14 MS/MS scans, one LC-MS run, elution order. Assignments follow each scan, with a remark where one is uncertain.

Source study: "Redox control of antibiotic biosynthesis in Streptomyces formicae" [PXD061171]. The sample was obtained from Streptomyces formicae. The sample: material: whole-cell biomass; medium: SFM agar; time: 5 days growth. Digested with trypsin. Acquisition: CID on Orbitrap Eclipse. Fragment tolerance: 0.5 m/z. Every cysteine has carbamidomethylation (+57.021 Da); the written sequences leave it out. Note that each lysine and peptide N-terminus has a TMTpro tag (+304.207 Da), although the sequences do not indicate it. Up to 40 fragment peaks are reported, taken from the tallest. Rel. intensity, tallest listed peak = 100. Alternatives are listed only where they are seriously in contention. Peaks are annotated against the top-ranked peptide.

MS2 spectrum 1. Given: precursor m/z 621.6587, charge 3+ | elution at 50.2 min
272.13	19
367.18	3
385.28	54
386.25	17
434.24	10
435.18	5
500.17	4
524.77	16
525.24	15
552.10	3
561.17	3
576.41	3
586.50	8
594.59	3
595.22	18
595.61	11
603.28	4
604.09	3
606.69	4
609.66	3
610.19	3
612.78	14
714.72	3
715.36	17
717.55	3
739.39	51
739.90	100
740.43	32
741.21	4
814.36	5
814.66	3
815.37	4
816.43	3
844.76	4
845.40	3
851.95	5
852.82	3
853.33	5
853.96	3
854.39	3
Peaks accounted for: 385.28 [y3 +PLR], 500.17 [y4 +D], 814.36 [y8], 714.72 [y13^2+], 434.24 [b1 +E], 524.77 [b6^2+], 595.61 [b8^2+ +AA], 739.39 [b11^2+ +ATD], 367.18 [y3-H2O], 386.25 [y3 13C]
Peptide call: EVRDEDAAATDPLR at M+1
Confidence in the match: leaning, 75%
Lower-ranked matches: none in contention

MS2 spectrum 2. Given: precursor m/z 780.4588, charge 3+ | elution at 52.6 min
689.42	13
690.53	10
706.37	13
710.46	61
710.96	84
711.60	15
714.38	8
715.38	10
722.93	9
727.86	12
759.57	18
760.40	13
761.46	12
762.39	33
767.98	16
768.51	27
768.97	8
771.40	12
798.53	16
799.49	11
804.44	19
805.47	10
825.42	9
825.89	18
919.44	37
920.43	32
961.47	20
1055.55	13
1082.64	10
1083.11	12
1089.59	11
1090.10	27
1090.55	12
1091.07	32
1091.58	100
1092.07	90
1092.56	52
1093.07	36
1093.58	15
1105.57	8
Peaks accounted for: 710.46 [y7^2+], 767.98 [y8^2+ +D], 825.42 [y9^2+ +D], 689.42 [b4], 804.44 [b5 +D], 919.44 [b6 +D], 805.47 [b5 13C]
Peptide call: LGVDDDKPGRPEK at M+1
Confidence in the match: doubtful, 35%
Lower-ranked matches: none in contention

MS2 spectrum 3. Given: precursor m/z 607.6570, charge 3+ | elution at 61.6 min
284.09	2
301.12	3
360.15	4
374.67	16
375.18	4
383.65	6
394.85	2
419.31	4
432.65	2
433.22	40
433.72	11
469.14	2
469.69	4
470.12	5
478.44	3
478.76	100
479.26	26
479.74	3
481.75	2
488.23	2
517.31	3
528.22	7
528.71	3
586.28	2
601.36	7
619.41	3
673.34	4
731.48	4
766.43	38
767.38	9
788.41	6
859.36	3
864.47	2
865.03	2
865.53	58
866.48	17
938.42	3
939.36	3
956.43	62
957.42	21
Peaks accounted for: 360.15 [y3 +GQR], 488.23 [y4 +Q], 673.34 [y6 +GQ], 788.41 [y7 +N[Deamidated]], 859.36 [y8 +A], 956.43 [y9 +P], 478.76 [y9^2+], 528.22 [y10^2+ +V], 419.31 [b1 +N], 619.41 [b3 +IS], 766.43 [b4 +F], 865.53 [b5 +V], 433.22 [b5^2+], 517.31 [b7^2+ +PA], 731.48 [b11^2+], 601.36 [b3-H2O], 767.38 [b4 13C], 866.48 [b5 13C], 957.42 [y9 13C]
Peptide call: NISFVPAN[Deamidated]GQQGQR
Confidence in the match: confident, 98%
Lower-ranked matches: none in contention
PTMs: deamidation on N8; Chemical formula: C72[13C]7H126N22[15N]2O25; Residues the ladder does not order: I2-S3, G9-Q10, G12-R14

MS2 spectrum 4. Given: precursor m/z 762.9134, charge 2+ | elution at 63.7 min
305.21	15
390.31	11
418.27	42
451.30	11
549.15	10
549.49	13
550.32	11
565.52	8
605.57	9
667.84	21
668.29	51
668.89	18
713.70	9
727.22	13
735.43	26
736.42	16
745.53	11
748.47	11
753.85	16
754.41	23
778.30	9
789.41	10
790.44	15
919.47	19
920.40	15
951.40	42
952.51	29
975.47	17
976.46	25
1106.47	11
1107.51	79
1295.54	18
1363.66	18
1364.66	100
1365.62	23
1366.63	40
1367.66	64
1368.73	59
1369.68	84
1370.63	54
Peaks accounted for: 789.41 [y7], 975.47 [y9 +GE], 1106.47 [y10 +M], 418.27 [b1 +L], 549.49 [b2 +M], 735.43 [b4 +GE], 919.47 [b6 +AL], 390.31 [a1 or y3], 736.42 [b4 13C]
Peptide call: LMGEALSQSQR at M+1
Confidence in the match: leaning, 70%
Lower-ranked matches: none in contention

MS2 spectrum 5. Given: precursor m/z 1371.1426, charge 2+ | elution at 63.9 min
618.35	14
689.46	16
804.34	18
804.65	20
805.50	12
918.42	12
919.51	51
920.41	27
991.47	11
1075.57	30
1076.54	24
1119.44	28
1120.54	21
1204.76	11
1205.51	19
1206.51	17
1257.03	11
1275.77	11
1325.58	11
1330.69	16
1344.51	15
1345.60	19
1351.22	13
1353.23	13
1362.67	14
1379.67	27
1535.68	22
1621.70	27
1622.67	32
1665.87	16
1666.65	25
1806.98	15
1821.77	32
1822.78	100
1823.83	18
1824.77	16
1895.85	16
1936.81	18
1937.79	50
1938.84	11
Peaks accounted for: 1075.57 [y11], 1204.76 [y12 +E], 1275.77 [y13 +A], 1362.67 [y14 +S], 1621.70 [y17 +SGD], 1821.77 [y19 +AE], 1936.81 [y20 +D], 618.35 [b3 +ELA], 689.46 [b4 +A], 804.34 [b5 +D], 919.51 [b6 +D], 1119.44 [b8 +AE], 1665.87 [b14], 1823.83 [b16 +SA], 1345.60 [y14-NH3], 920.41 [b6 13C], 1076.54 [y11 13C], 1120.54 [b8 13C], 1622.67 [y17 13C], 1824.77 [b16 13C]
Peptide call: ELAADDAESGDSAESAALAESAAER at M+1
Confidence in the match: fairly confident, 90%
Lower-ranked matches: none in contention
PTMs: only the fixed ones; Chemical formula: C104[13C]7H179N29[15N]2O49; Residues the ladder does not order: E1-A3, A7-E8, S9-D11, S15-A16, A17-R25

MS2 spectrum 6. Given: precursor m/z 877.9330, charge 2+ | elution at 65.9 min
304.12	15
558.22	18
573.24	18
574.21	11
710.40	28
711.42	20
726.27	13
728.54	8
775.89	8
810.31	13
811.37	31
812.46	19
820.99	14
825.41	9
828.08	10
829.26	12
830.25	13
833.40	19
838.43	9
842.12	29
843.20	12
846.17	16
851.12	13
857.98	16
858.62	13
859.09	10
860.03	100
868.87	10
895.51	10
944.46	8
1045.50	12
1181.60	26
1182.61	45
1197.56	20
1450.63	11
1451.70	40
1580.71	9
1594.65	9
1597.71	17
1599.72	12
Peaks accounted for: 304.12 [y2 +ER], 573.24 [y5 +PGD], 944.46 [y8 +ELE], 810.31 [b5], 1181.60 [b8 +ELE], 1450.63 [b11 +PGD]
Peptide call: SAAFEELEPGDER at M+1
Confidence in the match: tentative, 40%
Lower-ranked matches: none in contention

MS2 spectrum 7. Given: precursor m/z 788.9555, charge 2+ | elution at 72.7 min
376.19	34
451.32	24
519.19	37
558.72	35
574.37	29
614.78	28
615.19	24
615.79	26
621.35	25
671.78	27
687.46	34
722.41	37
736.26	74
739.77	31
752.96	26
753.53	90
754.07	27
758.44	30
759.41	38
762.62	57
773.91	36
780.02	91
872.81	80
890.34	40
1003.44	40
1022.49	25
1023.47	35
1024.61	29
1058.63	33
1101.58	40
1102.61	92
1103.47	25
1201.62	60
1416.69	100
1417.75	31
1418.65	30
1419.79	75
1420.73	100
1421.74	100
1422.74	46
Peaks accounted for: 519.19 [y5], 1101.58 [y11], 376.19 [b1 +A], 574.37 [b3 +VV], 687.46 [b4 +L], 758.44 [b5 +A]
Peptide call: AVVLAIGEGEASR at M+1
Confidence in the match: confident, 99%
Lower-ranked matches: none in contention
PTMs: only the fixed ones; Chemical formula: C62[13C]7H119N17[15N]2O22; Residues the ladder does not order: I6-E8, G9-R13

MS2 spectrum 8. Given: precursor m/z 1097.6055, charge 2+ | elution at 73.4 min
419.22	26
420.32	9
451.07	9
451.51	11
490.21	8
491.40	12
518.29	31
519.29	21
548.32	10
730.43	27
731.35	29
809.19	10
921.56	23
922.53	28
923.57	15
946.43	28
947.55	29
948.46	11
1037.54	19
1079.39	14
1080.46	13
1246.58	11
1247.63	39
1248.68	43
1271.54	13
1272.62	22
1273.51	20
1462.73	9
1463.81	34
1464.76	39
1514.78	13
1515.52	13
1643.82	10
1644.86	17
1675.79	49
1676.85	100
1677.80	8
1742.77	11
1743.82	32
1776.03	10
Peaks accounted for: 921.56 [y5], 1246.58 [y8 +PLD], 1462.73 [y10 +SE], 419.22 [b1 +N], 518.29 [b2 +V], 730.43 [b4 +PD], 946.43 [b6 +SE], 1271.54 [b9 +PLD], 490.21 [a2], 420.32 [b1 13C]
Peptide call: NVPDSEPLDIEEVK at M+2
Confidence in the match: tentative, 40%
Lower-ranked matches: N[Deamidated]VPDSEPLDIEEVK at M+1 [doubtful, 30%]
A deamidated peptide is hard to tell from a heavier isotope of the unmodified one.

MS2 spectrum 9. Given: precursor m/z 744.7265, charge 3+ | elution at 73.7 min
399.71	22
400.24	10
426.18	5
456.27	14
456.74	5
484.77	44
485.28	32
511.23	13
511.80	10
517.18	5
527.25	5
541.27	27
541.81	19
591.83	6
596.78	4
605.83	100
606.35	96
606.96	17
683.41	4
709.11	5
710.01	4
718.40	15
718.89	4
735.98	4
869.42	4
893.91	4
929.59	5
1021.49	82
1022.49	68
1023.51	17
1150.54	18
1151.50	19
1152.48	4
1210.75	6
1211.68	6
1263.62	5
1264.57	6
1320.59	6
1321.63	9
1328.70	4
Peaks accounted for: 517.18 [y5], 1021.49 [y9], 511.23 [y9^2+], 1150.54 [y10 +E], 1263.62 [y11 +L], 1320.59 [y12 +G], 683.41 [b4], 399.71 [b5^2+ +D], 456.27 [b6^2+ +L], 484.77 [b7^2+ +G], 541.27 [b8^2+ +L], 1210.75 [b9 +E], 605.83 [b9^2+], 485.28 [a2], 1211.68 [b9 13C]
Peptide call: AHAVDLGLEPDEYAASLR at M+1
Confidence in the match: fairly confident, 90%
Lower-ranked matches: none in contention
PTMs: only the fixed ones; Chemical formula: C92[13C]7H156N24[15N]2O32; Residues the ladder does not order: A1-V4, P10-Y13, A14-R18

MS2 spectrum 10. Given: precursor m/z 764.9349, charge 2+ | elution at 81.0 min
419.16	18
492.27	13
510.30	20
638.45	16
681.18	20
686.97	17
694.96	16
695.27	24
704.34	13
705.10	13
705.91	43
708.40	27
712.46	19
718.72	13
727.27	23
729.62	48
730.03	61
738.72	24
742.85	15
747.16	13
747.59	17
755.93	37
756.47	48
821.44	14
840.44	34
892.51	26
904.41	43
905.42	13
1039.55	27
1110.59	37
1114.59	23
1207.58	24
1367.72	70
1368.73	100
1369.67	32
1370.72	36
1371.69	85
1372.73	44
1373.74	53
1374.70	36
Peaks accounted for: 492.27 [y4], 419.16 [b1 +N], 708.40 [b4 +AFA], 821.44 [b5 +L]
Peptide call: NAFALNTAVFR at M+1
Confidence in the match: doubtful, 35%
Lower-ranked matches: NAFALN[Deamidated]TAVFR [doubtful, 15%]
A deamidated peptide is hard to tell from a heavier isotope of the unmodified one.

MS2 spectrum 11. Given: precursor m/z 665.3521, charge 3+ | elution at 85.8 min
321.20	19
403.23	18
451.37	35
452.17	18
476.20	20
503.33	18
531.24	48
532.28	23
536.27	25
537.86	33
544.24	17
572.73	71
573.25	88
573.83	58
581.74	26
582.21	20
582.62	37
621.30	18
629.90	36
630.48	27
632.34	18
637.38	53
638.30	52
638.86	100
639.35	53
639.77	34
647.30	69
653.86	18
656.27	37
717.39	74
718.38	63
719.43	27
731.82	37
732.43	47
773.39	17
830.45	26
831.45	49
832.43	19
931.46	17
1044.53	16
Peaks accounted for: 403.23 [y3 +DLR], 531.24 [y4 +Q], 717.39 [y5 +W], 830.45 [y6 +I], 451.37 [y7^2+ +A], 581.74 [b9^2+], 731.82 [b11^2+ +IW]
Peptide call: LAEAEGESAIWQDLR at M+2
Confidence in the match: fairly confident, 90%
Lower-ranked matches: none in contention
PTMs: only the fixed ones; Chemical formula: C81[13C]7H139N21[15N]2O29; Residues the ladder does not order: L1-S8, D13-R15

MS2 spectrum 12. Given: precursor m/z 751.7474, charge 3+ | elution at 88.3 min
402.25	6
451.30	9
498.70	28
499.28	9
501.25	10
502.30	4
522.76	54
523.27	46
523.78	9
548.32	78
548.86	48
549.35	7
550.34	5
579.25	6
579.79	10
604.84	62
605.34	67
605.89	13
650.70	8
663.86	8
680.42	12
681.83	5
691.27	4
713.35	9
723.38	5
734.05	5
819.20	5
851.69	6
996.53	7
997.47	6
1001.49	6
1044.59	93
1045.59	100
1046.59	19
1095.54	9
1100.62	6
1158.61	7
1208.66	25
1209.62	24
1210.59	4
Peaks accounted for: 1044.59 [y10], 522.76 [y10^2+], 579.79 [y11^2+ +L], 723.38 [b4], 996.53 [b7 +SGE], 498.70 [b7^2+], 1095.54 [b8 +V], 548.32 [b8^2+], 1208.66 [b9 +L], 604.84 [b9^2+], 499.28 [y5-H2O], 713.35 [y14-NH3^2+ or y14-H2O^2+]
Peptide call: AAFESGEVLPPYGISIAAR at M+1
Confidence in the match: tentative, 60%
Lower-ranked matches: none in contention

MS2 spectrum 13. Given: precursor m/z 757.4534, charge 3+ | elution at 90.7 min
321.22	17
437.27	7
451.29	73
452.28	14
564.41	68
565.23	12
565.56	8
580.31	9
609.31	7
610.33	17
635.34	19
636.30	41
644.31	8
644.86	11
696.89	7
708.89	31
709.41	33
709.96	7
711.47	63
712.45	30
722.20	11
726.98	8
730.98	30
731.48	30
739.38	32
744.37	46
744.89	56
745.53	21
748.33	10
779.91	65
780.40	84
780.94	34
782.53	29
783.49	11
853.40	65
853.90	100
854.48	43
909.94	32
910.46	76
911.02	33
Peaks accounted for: 451.29 [y1 +K], 564.41 [y2 +L], 711.47 [y3 +F], 782.53 [y4 +A], 580.31 [b8^2+], 644.86 [b9^2+ +E], 708.89 [b10^2+ +E], 744.89 [b11^2+ +A], 780.40 [b12^2+ +A], 853.90 [b13^2+ +F], 910.46 [b14^2+ +L], 635.34 [b9-H2O^2+], 565.23 [y2 13C], 712.45 [y3 13C], 783.49 [y4 13C]
Peptide call: RIETVALAEEAAFLK at M+1
Confidence in the match: confident, 99%
Lower-ranked matches: none in contention
PTMs: only the fixed ones; Chemical formula: C91[13C]14H175N21[15N]4O29; Residues the ladder does not order: R1-A8

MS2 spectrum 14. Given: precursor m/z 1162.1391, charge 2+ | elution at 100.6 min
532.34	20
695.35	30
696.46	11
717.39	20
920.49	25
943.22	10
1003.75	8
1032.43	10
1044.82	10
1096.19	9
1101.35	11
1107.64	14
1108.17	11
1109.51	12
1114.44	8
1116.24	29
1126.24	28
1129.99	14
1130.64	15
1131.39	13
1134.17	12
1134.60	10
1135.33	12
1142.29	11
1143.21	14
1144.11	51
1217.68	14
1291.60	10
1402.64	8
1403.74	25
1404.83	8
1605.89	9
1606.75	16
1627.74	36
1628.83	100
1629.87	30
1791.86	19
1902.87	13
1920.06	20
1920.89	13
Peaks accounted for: 717.39 [y6], 1032.43 [y9 +LSD], 1402.64 [y13], 1627.74 [y16 +PGA], 532.34 [b2 +VQ], 695.35 [b3 +Y], 920.49 [b6 +PGA], 1403.74 [b11], 1605.89 [b13 +SD], 1920.06 [a16], 696.46 [b3 13C], 1404.83 [b11 13C]
Peptide call: VQYPGAGEALLSDLTQLSR at M+1
Confidence in the match: leaning, 80%
Lower-ranked matches: none in contention